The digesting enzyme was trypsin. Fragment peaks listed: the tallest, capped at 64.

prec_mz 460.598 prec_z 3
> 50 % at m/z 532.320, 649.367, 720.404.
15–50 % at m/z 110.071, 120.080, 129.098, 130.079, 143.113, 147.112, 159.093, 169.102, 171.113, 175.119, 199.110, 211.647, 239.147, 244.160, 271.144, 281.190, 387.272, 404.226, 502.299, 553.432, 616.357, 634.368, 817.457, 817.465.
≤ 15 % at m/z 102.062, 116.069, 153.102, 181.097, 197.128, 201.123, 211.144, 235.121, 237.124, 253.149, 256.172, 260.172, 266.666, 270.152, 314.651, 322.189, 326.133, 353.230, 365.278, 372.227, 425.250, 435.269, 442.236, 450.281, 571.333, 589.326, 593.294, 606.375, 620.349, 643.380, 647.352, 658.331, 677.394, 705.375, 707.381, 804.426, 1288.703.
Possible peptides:
1. VRPPPSVDPLFR | secure
Calculated mass: 1378.7721 Da | Cleavages seen: 8 of 11 | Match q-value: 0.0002 | Precursor neutral mass: 1378.772 Da | Order not fixed by the main ion series: V1-P3, P5-S6
Peak assignments: 175.119 y1; 322.189 y2; 435.269 y3; 532.320 y4; 266.666 y4²⁺; 647.352 y5; 353.230 b3; 450.281 b4; 634.368 b6; 239.147 b2-NH3; 120.080 b2-NH3²⁺; 616.357 b6-H2O; 606.375 a6; 593.294 int. PPPSVD